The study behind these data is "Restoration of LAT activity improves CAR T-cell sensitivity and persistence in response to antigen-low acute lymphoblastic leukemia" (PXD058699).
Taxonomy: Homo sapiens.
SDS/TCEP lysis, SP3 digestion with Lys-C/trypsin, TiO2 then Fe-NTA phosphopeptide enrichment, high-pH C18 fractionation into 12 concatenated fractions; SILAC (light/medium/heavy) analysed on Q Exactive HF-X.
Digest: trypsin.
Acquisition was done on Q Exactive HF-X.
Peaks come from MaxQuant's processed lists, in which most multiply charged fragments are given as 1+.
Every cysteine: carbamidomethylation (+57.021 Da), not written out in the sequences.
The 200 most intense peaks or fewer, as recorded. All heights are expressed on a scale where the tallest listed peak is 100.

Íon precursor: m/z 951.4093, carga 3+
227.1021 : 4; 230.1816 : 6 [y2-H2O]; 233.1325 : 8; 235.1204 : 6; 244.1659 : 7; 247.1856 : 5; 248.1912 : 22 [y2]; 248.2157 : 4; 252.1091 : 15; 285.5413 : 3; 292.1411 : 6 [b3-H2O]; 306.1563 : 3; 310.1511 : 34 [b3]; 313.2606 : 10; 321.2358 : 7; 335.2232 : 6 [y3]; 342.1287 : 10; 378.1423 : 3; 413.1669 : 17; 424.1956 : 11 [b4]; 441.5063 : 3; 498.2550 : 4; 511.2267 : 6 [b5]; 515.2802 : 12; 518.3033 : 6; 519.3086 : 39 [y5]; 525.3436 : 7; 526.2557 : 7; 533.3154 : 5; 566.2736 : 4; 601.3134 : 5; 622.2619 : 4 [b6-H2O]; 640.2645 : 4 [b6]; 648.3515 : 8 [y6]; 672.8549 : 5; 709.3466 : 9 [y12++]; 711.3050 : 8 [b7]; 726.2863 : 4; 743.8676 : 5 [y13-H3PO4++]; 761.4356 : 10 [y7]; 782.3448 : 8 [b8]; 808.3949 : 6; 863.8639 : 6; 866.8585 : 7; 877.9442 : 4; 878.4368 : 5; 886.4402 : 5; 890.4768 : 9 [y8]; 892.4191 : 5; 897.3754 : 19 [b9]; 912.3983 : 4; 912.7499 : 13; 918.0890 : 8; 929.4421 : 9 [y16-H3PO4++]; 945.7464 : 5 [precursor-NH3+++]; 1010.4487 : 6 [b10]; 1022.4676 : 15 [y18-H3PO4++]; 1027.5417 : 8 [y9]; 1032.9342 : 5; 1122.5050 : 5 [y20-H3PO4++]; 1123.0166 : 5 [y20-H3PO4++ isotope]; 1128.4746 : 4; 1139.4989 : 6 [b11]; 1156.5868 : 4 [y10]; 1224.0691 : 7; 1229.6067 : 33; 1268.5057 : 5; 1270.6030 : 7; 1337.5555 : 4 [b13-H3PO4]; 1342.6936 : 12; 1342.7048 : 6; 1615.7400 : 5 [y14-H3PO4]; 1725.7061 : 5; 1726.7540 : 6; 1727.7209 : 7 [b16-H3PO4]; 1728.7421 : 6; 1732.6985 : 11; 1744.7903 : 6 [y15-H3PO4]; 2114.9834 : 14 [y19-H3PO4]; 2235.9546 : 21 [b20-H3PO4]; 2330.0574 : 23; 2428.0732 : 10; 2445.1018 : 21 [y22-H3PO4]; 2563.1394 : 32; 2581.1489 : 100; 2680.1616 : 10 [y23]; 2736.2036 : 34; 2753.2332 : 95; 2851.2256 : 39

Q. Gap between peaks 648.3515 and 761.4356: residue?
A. Spacing 113.0841 -> leucine or isoleucine (L/I), residue mass 113.0841.

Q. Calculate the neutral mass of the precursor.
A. The calculation (m/z − 1.00728) × 3 returns 2851.206 Da.

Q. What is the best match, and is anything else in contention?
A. TAHNSEAADLEES(+79.97)FNEHELEPSSPK(+4.03)
Estimated confidence: 99%

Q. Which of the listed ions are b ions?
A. b3, b4, b5, b6, b7, b8, b9, b10 and b11.